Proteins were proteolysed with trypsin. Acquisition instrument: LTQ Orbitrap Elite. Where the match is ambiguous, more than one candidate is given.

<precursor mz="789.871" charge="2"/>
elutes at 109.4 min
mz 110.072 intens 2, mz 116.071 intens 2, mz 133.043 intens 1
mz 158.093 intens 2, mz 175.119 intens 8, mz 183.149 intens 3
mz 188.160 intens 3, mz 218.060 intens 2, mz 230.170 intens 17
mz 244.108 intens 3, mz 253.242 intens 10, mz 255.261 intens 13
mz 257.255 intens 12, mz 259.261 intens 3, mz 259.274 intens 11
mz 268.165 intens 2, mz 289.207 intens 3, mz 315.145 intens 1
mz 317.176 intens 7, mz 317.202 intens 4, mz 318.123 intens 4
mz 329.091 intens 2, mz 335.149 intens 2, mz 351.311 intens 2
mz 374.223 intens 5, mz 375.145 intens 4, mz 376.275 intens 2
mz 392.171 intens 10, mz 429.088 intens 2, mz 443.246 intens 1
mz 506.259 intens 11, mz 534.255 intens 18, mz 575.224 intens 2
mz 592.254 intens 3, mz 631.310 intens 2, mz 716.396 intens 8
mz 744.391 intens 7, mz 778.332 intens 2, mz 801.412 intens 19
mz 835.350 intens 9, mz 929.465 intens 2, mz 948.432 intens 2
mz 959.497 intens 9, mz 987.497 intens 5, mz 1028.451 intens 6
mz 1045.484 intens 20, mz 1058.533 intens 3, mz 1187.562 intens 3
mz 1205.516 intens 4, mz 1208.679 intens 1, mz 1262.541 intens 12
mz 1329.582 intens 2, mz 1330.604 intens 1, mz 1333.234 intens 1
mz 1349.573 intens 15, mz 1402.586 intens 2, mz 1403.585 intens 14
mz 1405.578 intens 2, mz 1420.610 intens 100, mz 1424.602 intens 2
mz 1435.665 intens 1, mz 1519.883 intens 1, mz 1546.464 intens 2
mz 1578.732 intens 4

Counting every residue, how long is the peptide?
12 amino acid residues.

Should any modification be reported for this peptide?
Yes, it is modified: a TMT 6/10/11-plex tag on the N-terminus, carbamidomethylation on C3 and carbamidomethylation on C11.

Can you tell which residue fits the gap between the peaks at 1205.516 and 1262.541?
The separation is 57.025, consistent with glycine (G) at residue mass 57.021.

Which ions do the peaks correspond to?
y1 +R (175.119) | y2 +C[Carbamidomethyl] (335.149) | y3 +G (392.171) | y5 +AE (592.254) | y6 +W (778.332) | y7 +G (835.350) | y8 +L (948.432) | y9 +P (1045.484) | y10 +C[Carbamidomethyl] (1205.516) | y11 +G (1262.541) | b1 +[TMT6plex]-S (317.202) | b2 +G (374.223) | b3 +C[Carbamidomethyl] (534.255) | b4 +P (631.310) | b5 +L (744.391) | b6 +G (801.412) | b7 +W (987.497) | b8 +A (1058.533) | b9 +E (1187.562) | y1-NH3 (158.093) | y2-NH3 (318.123) | y3-NH3 (375.145) | y5-NH3 (575.224) | a1 (289.207) | a3 (506.259) | a5 (716.396) | a7 (959.497) | precursor (1578.732) | int. PLG (268.165) | int. GWA (315.145) | C(cam) immonium (133.043) | intact tag (230.170)

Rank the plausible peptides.
[TMT6plex]-SGC[Carbamidomethyl]PLGWAEGC[Carbamidomethyl]R (confident, 99%)

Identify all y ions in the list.
y1, y2, y3, y5, y6, y7, y8, y9, y10 and y11.

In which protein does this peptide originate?
Apextrin C-terminal domain-containing protein (MGAL_10B087109, A0A8B6ECZ6), residues 31 to 42.